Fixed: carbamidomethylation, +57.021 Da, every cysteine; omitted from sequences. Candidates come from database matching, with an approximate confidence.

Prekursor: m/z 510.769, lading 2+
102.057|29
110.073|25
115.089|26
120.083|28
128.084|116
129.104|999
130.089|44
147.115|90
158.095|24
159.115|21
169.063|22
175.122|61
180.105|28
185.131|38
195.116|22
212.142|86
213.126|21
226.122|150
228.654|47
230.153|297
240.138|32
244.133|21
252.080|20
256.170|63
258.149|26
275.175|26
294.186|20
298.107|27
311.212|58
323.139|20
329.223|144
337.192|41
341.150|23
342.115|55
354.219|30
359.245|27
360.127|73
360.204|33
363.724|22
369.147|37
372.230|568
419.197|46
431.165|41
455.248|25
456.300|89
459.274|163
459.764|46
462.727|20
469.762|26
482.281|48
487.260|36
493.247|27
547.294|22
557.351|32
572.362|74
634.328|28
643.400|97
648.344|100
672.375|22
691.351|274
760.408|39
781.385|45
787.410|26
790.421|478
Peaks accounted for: 175.12 is y1+, 360.20 is y3+, 459.27 is y4+, 572.36 is y5+, 643.40 is y6+, 158.10 is y1-NH3+, 360.13 is b3-H2O+, 431.17 is b4-H2O+, 102.06 is a1+
Peptide call: ETM[+15.9949]AIVNAR, probability 99%
Mods: oxidation on M3
Calculated mass: 1019.5070 Da
Matched intensity: 11%
Neutral mass: 1019.523 Da
Residues whose order the peaks leave open: E1-M3, N7-A8
Looks chimeric with: TKVGFDPQK, 2+, precursor 510.29. Ions: 147.12 is y1+, 230.15 is b2+, 275.18 is y2+, 329.22 is b3+, 372.23 is y3+, 487.26 is y4+, 634.33 is y5+, 648.34 is b6+, 691.35 is y6+, 790.42 is y7+

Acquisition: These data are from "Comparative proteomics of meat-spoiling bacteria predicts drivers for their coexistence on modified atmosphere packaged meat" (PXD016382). Conditions of this sample: material: bacterial cells; medium: meat simulation medium; time: exponential growth phase. Proteolytic enzyme: trypsin. How were the spectra acquired? On Q Exactive HF-X, using HCD.